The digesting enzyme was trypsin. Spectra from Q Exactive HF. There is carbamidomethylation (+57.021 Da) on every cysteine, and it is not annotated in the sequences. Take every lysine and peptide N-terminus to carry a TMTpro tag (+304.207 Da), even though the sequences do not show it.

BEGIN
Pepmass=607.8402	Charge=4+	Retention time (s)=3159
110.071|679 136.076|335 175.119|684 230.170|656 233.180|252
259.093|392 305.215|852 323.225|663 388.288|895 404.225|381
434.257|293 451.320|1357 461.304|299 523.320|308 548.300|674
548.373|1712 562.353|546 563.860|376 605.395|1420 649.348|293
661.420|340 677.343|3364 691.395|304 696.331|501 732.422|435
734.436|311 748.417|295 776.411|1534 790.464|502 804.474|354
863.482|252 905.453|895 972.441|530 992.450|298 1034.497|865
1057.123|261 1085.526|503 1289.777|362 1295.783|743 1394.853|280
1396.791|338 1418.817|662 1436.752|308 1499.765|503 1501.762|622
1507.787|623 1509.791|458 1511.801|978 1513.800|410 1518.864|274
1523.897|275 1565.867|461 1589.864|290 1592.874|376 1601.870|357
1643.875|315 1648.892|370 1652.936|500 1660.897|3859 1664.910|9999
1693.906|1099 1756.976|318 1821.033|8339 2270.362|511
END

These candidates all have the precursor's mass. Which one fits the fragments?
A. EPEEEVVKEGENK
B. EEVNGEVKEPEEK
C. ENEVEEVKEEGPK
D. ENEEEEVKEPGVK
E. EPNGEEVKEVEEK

The peptide is ENEVEEVKEEGPK (C).

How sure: confident, 99%
Identified fragments:
451.320,y(1)
548.373,y(2)
605.395,y(3)
734.436,y(4)
863.482,y(5)
1295.783,y(6)
1394.853,y(7)
1523.897,y(8)
1652.936,y(9)
434.257,b(1)
548.300,b(2)
677.343,b(3)
776.411,b(4)
905.453,b(5)
1034.497,b(6)
1565.867,b(8)
649.348,a(3)
748.417,a(4)
661.420,internal-EVK
691.395,internal-KEE
790.464,internal-EEVK
305.215,whole tag
Apparently also in the isolation window: KIFEYETQR/3 at m/z 608.02, with y(1) 175.119, y(3) 404.225, y(5) 696.331, y(7) 972.441, y(8) 1085.526, b(5) 1289.777, b(6) 1418.817